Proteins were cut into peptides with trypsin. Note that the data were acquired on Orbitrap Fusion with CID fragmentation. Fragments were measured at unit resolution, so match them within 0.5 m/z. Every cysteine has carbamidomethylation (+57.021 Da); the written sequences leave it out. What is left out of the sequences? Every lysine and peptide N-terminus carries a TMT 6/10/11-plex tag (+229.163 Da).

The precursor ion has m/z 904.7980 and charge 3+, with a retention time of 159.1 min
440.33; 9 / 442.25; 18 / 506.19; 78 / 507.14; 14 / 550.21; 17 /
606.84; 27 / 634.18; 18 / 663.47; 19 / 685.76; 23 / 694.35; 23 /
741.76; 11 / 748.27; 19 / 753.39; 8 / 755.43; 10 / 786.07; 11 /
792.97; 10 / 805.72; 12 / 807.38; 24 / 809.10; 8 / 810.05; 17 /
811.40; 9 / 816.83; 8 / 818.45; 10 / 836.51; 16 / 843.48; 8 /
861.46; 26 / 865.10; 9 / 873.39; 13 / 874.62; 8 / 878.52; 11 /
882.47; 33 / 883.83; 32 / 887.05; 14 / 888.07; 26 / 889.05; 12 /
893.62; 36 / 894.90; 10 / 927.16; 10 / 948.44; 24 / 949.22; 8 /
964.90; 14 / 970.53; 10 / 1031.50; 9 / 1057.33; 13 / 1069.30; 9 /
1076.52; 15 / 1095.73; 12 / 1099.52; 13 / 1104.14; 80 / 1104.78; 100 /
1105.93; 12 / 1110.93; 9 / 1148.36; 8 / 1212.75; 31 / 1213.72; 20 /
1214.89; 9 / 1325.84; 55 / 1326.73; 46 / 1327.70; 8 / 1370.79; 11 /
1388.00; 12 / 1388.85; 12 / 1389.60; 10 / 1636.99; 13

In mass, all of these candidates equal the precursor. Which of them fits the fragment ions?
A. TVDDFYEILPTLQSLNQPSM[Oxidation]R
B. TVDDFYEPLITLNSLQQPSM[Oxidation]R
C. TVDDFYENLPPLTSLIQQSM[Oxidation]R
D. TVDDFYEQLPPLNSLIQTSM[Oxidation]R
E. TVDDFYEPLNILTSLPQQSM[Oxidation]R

A

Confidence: very high
Annotated peaks: 506.19 -> y4+, 507.14 -> y4+ isotope, 634.18 -> y5+, 694.35 -> y12++, 748.27 -> y6+, 753.39 -> b11-H2O++, 807.38 -> b5+ or y14++, 810.05 -> b12-H2O++, 843.48 -> y7-H2O+, 861.46 -> y7+, 948.44 -> y8+, 970.53 -> b6+, 1076.52 -> y9+, 1099.52 -> b7+, 1104.14 -> b17++, 1212.75 -> b8+, 1213.72 -> b8+ isotope, 1325.84 -> b9+, 1326.73 -> b9+ isotope, 1636.99 -> b12+